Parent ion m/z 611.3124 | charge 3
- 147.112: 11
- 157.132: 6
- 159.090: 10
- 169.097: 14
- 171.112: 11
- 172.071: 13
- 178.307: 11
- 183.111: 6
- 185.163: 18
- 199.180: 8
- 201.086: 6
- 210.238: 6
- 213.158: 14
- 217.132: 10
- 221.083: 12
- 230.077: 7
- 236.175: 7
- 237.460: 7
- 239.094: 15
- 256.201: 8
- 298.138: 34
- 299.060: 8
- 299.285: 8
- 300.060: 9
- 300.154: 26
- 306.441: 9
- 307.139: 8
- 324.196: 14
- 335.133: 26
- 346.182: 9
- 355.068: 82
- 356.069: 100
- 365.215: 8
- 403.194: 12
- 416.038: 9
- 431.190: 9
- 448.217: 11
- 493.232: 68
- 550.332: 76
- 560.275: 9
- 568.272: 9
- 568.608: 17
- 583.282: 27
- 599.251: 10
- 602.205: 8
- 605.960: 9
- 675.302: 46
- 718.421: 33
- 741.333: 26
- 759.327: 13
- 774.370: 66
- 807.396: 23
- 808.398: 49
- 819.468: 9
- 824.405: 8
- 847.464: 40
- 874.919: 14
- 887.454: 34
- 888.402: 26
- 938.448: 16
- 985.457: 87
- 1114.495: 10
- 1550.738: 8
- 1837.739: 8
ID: [Carbamidomethyl]-KPAPVPAEPFDNTTYK
How sure: 0.20
Close rivals: K[Carbamidomethyl]PAPVPAEPFDNTTYK - 0.15
The fragments leave the site open.
Fragment annotation (best match): {"147.11": "y(1)", "169.10": "b(3)-NH3++", "217.13": "b(4)-H2O++", "298.14": "internal PAE", "324.20": "b(6)++", "365.22": "internal PAPV", "493.23": "y(8)++", "550.33": "b(5)", "718.42": "b(7)", "741.33": "y(6)", "819.47": "a(8)", "847.46": "b(8)", "888.40": "y(7)", "985.46": "y(8)", "1114.50": "y(9)"}

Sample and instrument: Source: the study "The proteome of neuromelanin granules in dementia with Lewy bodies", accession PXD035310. Sample from Homo sapiens. Proteins were cut into peptides with trypsin. Peptides were fragmented with HCD and the spectra were recorded on Orbitrap Fusion Lumos.